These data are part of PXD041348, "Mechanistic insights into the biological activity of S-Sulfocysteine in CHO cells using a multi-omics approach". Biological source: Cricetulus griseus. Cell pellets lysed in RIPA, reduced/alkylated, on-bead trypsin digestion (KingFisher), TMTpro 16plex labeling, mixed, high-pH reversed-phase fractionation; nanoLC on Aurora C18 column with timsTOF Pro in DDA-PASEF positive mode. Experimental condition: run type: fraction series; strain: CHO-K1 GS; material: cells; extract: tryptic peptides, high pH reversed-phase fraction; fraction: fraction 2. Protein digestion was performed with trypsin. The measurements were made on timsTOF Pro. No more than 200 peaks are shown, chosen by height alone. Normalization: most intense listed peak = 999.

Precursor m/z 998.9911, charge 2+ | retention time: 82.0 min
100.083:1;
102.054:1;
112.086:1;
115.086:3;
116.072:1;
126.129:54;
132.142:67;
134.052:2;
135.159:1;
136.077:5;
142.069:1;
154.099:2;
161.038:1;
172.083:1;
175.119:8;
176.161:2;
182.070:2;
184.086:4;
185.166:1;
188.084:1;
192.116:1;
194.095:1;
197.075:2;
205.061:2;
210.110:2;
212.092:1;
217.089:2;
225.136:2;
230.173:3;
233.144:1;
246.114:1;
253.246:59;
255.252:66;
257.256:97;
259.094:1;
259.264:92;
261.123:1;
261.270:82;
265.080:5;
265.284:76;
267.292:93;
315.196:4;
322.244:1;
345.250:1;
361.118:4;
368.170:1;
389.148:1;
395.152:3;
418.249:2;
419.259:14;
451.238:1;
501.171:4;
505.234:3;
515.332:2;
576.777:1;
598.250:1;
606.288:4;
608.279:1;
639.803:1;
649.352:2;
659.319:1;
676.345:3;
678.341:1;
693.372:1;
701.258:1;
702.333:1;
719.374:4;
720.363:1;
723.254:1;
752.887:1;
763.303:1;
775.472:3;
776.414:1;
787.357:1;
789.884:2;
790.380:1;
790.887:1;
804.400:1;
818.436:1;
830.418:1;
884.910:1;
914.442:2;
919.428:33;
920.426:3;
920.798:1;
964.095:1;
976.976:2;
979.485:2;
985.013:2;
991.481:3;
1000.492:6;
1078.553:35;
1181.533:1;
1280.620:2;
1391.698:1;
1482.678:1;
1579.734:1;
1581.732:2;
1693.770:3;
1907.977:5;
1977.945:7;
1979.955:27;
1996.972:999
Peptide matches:
  [+304.2071]-NPC[+57.0215]QDPYVLTSENR, probability 60%
Observed mass: 1995.968 Da
Annotated peaks:
- 102.054: imm. E
- 112.086: imm. R-NH3
- 126.129: tag reporter
- 132.142: tag reporter
- 135.159: tag reporter
- 136.077: imm. Y
- 175.119: y1
- 419.259: b1
- 505.234: y4
- 606.288: y5
- 659.319: b3-NH3
- 676.345: b3
- 702.333: y6-NH3
- 719.374: y6
- 804.400: b4
- 818.436: y7
- 919.428: b5
- 920.426: b5 isotope
- 1078.553: y9
- 1391.698: b9
- 1996.972: parent